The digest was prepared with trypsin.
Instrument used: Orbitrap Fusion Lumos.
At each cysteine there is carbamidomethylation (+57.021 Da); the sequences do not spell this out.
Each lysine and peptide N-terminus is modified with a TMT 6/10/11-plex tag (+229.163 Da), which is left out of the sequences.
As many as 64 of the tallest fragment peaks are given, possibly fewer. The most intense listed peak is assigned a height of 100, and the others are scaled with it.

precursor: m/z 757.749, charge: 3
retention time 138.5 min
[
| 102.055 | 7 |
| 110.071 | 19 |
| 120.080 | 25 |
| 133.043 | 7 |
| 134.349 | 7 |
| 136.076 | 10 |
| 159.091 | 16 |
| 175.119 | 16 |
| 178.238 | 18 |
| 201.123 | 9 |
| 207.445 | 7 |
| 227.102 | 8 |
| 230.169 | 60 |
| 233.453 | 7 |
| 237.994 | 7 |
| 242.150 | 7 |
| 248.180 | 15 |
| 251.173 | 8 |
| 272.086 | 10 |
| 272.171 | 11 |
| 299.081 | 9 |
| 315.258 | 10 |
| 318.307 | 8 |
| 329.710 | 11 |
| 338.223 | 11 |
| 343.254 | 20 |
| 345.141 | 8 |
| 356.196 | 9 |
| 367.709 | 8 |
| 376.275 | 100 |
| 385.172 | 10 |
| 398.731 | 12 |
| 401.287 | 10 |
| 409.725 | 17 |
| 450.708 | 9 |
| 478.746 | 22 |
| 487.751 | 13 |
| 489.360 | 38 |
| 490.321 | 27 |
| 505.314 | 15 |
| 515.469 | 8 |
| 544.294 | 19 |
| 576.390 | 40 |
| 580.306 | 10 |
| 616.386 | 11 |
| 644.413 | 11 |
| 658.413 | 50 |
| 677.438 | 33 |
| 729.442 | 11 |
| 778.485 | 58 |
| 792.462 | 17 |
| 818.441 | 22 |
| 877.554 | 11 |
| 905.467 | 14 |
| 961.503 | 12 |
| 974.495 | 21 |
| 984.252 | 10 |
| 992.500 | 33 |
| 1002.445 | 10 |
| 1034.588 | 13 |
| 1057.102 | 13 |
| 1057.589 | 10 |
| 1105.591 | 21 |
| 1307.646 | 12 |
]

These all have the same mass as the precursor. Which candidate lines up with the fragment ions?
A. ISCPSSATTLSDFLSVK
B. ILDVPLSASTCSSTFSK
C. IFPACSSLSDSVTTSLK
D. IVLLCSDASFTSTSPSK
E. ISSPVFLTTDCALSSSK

C - IFPACSSLSDSVTTSLK.

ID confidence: almost certain, 99%
Ions assigned:
376.28	y(1)
230.17	cleaved tag
778.49	y(5)
658.41	b(4)
576.39	y(3)
489.36	y(2)
677.44	y(4)
992.50	b(7)
490.32	b(2)
120.08	imm(F)
818.44	b(5)
1105.59	b(8)
974.50	b(7)-H2O
343.25	b(1)
905.47	b(6)
1307.65	b(10)
877.55	y(6)
315.26	a(1)
201.12	internal SL
133.04	imm(C(cam))